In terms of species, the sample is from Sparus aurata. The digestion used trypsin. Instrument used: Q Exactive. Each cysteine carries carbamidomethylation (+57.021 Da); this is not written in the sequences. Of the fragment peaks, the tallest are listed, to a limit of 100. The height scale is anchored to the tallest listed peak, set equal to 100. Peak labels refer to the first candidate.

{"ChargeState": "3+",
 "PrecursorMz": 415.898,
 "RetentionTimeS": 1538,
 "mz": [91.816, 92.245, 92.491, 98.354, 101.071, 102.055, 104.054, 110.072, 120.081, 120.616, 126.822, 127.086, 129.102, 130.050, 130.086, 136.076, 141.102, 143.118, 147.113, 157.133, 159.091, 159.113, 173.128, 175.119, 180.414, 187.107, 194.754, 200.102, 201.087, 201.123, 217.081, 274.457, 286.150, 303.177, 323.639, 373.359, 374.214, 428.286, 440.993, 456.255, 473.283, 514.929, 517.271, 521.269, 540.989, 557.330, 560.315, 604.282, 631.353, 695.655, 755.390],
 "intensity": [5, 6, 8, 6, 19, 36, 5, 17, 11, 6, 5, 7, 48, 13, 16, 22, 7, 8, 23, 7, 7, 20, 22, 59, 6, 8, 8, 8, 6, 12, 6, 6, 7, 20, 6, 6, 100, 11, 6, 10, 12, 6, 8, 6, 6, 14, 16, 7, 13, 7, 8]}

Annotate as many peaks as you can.
immonium Q (101.071) | immonium E (102.055) | y1 (175.119) | y2-NH3 (286.150) | y2 (303.177) | y3 (374.214) | b4 (428.286) | y4-NH3 (456.255) | y4 (473.283) | b5 (557.330) | y5 (560.315) | b7-H2O (755.390)

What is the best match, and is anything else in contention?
{"KLSVEESVAQR": 0.99}

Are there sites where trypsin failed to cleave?
Count: 1. Location: after K1.

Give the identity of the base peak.
For m/z 374.214, the assignment is y3: the last 3 residues (AQR), charge 1+.